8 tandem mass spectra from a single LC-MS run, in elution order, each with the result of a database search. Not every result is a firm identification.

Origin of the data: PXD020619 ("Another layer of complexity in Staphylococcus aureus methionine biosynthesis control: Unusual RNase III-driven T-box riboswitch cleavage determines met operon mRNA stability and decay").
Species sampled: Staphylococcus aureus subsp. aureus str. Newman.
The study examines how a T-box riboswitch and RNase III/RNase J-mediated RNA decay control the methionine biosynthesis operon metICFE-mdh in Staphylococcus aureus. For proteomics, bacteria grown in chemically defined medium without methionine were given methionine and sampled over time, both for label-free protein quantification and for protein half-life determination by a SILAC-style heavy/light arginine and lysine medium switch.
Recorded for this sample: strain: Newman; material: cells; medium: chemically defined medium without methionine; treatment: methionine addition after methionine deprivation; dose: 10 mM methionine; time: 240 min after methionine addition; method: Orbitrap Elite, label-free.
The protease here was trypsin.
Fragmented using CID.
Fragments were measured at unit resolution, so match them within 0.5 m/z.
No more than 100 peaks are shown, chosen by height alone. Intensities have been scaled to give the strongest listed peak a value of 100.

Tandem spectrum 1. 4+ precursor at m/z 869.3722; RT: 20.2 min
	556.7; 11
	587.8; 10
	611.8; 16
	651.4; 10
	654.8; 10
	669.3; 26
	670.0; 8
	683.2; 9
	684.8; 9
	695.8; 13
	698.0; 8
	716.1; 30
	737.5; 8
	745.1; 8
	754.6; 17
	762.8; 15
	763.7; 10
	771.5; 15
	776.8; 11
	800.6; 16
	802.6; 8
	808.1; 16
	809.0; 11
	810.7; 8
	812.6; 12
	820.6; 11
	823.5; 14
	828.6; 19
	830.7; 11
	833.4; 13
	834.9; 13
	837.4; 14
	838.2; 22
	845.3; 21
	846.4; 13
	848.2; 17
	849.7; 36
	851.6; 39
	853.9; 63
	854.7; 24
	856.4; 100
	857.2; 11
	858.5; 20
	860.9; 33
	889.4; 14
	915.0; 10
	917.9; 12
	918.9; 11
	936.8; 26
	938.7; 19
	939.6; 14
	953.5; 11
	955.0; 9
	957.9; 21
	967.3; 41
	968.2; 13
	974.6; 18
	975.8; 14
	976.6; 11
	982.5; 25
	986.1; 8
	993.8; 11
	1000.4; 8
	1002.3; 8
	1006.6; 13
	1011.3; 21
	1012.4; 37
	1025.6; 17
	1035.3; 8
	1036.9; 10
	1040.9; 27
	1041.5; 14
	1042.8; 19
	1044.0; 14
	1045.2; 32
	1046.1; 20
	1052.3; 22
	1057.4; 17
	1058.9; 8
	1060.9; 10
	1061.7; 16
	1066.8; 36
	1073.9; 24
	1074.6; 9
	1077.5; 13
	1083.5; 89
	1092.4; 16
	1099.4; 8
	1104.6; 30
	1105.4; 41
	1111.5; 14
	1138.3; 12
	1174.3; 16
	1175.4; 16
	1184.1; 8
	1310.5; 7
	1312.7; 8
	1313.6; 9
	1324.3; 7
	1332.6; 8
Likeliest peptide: no confident match

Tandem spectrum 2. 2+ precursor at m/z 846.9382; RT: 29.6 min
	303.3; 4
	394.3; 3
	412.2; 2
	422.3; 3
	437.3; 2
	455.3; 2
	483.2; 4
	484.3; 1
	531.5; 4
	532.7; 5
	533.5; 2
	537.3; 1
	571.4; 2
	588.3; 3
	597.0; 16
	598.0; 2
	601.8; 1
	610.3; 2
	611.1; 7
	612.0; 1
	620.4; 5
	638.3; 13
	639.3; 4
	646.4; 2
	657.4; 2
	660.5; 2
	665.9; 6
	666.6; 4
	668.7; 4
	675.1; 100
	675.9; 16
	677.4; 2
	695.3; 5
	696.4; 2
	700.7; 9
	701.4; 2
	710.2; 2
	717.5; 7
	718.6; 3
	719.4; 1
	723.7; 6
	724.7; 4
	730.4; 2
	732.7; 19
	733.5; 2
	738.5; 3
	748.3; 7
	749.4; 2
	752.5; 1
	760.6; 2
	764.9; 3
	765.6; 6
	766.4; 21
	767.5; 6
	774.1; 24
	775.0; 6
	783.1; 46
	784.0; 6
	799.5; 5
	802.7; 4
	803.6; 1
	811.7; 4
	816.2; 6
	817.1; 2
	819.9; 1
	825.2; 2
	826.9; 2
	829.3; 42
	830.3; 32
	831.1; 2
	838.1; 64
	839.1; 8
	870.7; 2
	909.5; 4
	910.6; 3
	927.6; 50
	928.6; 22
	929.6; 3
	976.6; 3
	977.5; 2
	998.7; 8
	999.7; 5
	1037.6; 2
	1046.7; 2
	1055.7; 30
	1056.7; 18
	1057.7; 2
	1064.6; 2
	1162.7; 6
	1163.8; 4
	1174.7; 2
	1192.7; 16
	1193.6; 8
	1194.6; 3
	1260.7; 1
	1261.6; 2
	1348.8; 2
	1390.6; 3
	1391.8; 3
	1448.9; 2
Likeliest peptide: AGTN(deam)GVHGAPLGEVERK (prob. 98%)
Backbone bonds with an ion: 12 of 16
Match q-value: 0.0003
Fragment annotation: 303.3 y2 | 483.2 b6-18 | 531.5 y4 | 597.0 y11^2 | 610.3 a7 | 620.4 b7-18 | 638.3 b7 | 639.3 b7 13C | 660.5 y5 | 675.1 y13^2 | 677.4 b8-18 | 695.3 b8 | 696.4 b8 13C | 717.5 y6 | 718.6 y6 13C | 732.7 y14^2 | 766.4 b9 | 767.5 b9 13C | 774.1 b16^2 or y15-18^2 | 783.1 y15^2 | 838.1 prec-18^2 | 909.5 y8-18 | 927.6 y8 | 928.6 y8 13C | 976.6 b11 | 977.5 b11 13C | 998.7 y9 | 999.7 y9 13C | 1037.6 y10-18 | 1055.7 y10 | 1056.7 y10 13C | 1162.7 b13 | 1163.8 b13 13C | 1192.7 y11 | 1193.6 y11 13C | 1261.6 b14 | 1348.8 y13 | 1390.6 b15

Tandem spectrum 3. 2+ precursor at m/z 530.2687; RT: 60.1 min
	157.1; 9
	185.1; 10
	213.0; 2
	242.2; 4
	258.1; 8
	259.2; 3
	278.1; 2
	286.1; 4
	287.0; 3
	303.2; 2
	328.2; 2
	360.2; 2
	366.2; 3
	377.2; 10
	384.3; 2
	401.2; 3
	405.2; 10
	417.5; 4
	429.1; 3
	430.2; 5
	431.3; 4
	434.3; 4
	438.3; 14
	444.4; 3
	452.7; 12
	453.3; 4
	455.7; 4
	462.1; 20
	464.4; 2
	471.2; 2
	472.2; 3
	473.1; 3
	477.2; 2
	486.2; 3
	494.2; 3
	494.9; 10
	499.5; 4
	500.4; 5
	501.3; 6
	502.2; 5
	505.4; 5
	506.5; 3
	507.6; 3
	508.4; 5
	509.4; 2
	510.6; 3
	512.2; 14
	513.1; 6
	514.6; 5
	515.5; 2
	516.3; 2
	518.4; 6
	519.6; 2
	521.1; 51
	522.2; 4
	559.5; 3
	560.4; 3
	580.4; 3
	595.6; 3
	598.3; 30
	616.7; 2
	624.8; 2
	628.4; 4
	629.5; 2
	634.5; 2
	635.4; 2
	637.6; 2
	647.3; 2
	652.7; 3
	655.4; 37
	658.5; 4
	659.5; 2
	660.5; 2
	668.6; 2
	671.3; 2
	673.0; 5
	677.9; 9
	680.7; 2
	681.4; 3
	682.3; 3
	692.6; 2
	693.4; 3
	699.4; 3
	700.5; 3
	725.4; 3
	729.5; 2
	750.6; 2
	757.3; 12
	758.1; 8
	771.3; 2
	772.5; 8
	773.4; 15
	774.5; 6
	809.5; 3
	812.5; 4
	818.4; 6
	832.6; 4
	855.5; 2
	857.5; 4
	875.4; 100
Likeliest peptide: AIGYPIH(cam)TM (prob. 60%)
Fragment annotation: 157.1 a2 | 185.1 b2 | 242.2 b3 | 377.2 a4 | 405.2 b4 | 438.3 y7^2 | 494.9 y8^2 | 521.1 prec-18^2 | 655.4 y5 | 809.5 b7 | 818.4 y6 | 875.4 y7

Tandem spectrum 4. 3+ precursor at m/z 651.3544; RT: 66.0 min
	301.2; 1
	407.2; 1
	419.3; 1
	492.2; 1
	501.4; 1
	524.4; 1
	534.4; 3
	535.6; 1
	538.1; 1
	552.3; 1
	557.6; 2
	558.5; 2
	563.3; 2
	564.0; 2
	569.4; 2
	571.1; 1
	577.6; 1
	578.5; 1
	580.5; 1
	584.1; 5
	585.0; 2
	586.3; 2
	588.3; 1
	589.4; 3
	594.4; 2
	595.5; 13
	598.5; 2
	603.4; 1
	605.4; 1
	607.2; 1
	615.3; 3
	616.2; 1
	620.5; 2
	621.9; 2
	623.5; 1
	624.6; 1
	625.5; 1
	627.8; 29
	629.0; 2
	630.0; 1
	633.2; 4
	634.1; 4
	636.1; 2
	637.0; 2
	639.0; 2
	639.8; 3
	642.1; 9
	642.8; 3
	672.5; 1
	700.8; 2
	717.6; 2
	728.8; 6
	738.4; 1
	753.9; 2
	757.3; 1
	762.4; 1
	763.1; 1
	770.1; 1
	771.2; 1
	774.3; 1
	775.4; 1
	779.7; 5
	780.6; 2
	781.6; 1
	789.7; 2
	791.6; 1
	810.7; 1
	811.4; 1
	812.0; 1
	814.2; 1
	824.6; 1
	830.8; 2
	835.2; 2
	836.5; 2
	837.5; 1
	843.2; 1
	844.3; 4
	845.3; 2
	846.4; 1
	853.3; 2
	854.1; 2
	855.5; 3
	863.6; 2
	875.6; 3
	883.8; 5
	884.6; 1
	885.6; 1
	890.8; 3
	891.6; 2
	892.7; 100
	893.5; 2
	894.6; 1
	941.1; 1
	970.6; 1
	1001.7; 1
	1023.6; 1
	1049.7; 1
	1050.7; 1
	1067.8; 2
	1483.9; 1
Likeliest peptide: APPETFIEPNK(cam)INTVPK (prob. 50%); else APPETFIEPNKINTVPK(cam) (prob. 15%)
Too few site-determining ions to place the modification firmly.
Fragment annotation under the best match: 534.4 y9^2 | 595.5 y15^3 | 615.3 a6 | 627.8 y16^3 | 728.8 y12^2 | 779.7 y13^2 | 844.3 y14^2 | 892.7 y15^2

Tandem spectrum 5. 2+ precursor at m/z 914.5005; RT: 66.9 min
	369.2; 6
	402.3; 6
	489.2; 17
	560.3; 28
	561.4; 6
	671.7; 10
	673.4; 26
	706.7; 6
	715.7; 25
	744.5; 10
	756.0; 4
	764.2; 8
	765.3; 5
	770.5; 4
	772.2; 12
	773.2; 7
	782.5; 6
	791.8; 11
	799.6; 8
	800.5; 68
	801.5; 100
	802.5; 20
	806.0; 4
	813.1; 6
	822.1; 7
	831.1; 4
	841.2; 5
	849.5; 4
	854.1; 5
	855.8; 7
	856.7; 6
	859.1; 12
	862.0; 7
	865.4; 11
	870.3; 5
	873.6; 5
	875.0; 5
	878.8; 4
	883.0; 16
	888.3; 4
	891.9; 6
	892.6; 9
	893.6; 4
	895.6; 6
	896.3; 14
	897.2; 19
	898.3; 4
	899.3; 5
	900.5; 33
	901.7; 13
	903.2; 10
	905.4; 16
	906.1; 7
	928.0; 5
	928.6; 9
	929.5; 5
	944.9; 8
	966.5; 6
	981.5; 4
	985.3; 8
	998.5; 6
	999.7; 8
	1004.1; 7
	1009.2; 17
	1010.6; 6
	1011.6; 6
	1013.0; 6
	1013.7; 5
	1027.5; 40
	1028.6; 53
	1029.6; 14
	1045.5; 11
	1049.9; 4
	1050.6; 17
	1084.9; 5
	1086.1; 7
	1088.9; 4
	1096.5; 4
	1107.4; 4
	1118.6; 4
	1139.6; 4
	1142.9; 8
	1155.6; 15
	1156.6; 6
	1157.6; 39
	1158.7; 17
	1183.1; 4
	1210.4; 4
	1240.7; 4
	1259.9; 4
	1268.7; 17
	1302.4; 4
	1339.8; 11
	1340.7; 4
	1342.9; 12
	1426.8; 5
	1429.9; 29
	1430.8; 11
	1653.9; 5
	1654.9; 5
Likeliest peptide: VEGISK(cam)EQVGALASNIR (prob. 75%)
Fragment annotation: 402.3 y3 | 489.2 y4 | 560.3 y5 | 561.4 y5 13C | 673.4 y6 | 715.7 y13^2 | 744.5 y7 | 772.2 y14^2 | 782.5 b7-18 | 800.5 y15^2 or b7 | 801.5 y8 | 802.5 y8 13C | 900.5 y9 | 901.7 y9 13C | 905.4 prec-18^2 | 928.6 b8 | 929.5 b8 13C | 1027.5 b9 | 1028.6 y10 | 1029.6 y10 13C | 1139.6 y11-18 | 1155.6 b11 | 1156.6 b11 13C | 1157.6 y11 | 1158.7 y11 13C | 1240.7 a12 | 1268.7 b12 | 1339.8 b13 | 1340.7 b13 13C | 1342.9 y12 | 1426.8 b14 | 1429.9 y13 | 1430.8 y13 13C | 1653.9 b16 | 1654.9 b16 13C

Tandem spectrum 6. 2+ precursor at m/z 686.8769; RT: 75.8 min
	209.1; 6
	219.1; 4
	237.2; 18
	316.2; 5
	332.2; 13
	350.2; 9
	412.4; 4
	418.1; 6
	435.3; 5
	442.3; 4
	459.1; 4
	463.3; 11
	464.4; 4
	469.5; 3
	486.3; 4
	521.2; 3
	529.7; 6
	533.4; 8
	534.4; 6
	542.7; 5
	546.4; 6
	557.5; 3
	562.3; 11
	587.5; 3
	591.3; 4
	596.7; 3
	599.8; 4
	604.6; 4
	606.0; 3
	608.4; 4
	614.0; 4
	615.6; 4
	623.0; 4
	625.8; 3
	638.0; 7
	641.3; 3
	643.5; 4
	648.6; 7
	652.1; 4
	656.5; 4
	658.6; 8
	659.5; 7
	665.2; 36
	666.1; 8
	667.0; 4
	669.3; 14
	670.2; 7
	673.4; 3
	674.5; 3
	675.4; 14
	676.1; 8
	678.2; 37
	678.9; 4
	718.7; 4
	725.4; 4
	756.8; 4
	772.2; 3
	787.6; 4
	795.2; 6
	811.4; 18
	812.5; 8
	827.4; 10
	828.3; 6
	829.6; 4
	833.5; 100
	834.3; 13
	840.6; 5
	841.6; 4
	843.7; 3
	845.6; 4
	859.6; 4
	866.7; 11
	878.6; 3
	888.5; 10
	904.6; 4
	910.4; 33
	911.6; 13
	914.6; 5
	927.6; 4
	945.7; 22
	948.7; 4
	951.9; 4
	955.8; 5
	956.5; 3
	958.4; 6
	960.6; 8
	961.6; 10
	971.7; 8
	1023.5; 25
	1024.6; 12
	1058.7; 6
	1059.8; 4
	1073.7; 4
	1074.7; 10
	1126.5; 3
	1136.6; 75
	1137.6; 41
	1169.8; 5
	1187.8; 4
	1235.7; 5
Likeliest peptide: unknown

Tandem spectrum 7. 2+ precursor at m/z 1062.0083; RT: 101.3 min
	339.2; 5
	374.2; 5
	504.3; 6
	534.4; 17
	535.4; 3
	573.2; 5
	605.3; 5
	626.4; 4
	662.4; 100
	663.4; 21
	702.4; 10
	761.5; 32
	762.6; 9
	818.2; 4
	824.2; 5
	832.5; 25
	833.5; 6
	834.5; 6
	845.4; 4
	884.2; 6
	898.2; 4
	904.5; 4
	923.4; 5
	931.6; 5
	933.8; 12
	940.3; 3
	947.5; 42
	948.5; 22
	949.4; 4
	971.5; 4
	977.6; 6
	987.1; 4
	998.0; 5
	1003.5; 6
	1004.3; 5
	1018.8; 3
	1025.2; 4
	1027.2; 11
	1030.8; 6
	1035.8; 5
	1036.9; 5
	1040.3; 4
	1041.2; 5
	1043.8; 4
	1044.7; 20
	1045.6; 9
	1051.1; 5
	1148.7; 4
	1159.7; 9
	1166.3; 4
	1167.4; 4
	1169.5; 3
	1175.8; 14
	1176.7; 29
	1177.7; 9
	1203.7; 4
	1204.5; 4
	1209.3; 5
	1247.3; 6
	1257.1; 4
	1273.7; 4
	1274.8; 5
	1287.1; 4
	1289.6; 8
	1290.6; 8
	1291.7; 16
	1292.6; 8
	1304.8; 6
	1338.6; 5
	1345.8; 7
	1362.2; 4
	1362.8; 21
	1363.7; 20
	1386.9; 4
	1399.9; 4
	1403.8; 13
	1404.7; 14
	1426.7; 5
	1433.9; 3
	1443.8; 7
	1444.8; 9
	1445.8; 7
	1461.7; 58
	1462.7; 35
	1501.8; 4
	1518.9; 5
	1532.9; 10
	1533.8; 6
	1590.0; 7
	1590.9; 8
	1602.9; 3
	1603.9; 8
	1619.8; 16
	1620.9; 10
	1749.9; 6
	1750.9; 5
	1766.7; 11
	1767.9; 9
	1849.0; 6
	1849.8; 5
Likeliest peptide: (cam)-ISVFSENNDIDAVGAC(cam)VGAK (prob. 70%)
Fragment annotation: 339.2 b3-18 | 374.2 y4 | 504.3 b4 | 534.4 y5 | 535.4 y5 13C | 605.3 y6 | 662.4 y7 | 663.4 y7 13C | 702.4 b6-18 or y14^2 | 761.5 y8 | 762.6 y8 13C | 832.5 y9 | 833.5 y9 13C | 834.5 b7 | 884.2 y17^2 | 931.6 b8-17 | 933.8 y18^2 | 947.5 y10 | 948.5 b8 | 949.4 b8 13C | 1159.7 b10-17 | 1175.8 y12 | 1176.7 b10 | 1177.7 b10 13C | 1273.7 b11-18 | 1291.7 b11 | 1292.6 b11 13C | 1362.8 b12 | 1363.7 b12 13C | 1403.8 y14 | 1404.7 y14 13C | 1443.8 b13-18 | 1444.8 b13-17 | 1445.8 b13-17 13C | 1461.7 b13 | 1462.7 b13 13C | 1501.8 b14-17 | 1518.9 b14 | 1532.9 y15 | 1533.8 y15 13C | 1590.0 b15 | 1590.9 b15 13C | 1602.9 y16-17 | 1619.8 y16 | 1620.9 y16 13C | 1766.7 y17 | 1767.9 y17 13C

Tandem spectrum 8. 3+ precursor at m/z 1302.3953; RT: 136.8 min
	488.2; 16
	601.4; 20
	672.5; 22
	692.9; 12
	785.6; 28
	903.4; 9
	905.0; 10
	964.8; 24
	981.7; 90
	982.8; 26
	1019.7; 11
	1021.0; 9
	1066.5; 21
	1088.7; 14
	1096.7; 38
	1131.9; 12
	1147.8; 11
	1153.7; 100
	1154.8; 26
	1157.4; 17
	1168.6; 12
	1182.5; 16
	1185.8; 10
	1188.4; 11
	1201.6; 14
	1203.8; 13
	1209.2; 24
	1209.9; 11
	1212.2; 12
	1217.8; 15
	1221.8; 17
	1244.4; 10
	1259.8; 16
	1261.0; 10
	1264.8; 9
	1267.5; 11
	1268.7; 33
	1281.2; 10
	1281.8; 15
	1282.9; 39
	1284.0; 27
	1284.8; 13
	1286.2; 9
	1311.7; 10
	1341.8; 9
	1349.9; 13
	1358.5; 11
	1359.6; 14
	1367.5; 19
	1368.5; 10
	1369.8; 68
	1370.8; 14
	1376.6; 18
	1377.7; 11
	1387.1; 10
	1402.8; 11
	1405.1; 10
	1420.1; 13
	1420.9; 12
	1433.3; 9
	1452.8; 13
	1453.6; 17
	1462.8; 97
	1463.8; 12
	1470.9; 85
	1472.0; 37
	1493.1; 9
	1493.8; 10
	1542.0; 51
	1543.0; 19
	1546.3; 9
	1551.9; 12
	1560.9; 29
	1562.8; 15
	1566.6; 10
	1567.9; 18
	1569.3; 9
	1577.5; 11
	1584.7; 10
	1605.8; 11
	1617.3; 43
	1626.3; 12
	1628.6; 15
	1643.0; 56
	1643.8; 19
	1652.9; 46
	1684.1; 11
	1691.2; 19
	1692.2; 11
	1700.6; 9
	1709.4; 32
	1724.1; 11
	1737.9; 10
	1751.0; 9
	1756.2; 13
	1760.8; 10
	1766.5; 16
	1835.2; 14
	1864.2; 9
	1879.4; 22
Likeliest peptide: LTGKPGVVLVTSGPGVSNLTTGLLTATSEGDPVLALGGQVK selected as M+1 (prob. 90%)
Backbone bonds with an ion: 16 of 40
Fragment annotation: 601.4 y6 | 672.5 y7 | 785.6 y8 | 964.8 b10 | 981.7 y10 | 982.8 y10 13C | 1096.7 y11 | 1131.9 b24^2 | 1153.7 y12 | 1154.8 y12 13C | 1182.5 b25^2 | 1217.8 b26^2 | 1221.8 y25^2 | 1264.8 y13-18 or y40^3 | 1268.7 b27^2 | 1282.9 y13 | 1284.0 y13 13C | 1311.7 b28^2 | 1367.5 b29-18^2 | 1369.8 y14 | 1370.8 y14 13C | 1376.6 b29^2 | 1405.1 b30^2 | 1462.8 b31^2 | 1470.9 y15 or y31^2 | 1542.0 y16 | 1543.0 y16 13C | 1617.3 b34^2 | 1643.0 y17 | 1643.8 y17 13C | 1709.4 b36^2 | 1737.9 b37^2 | 1756.2 y18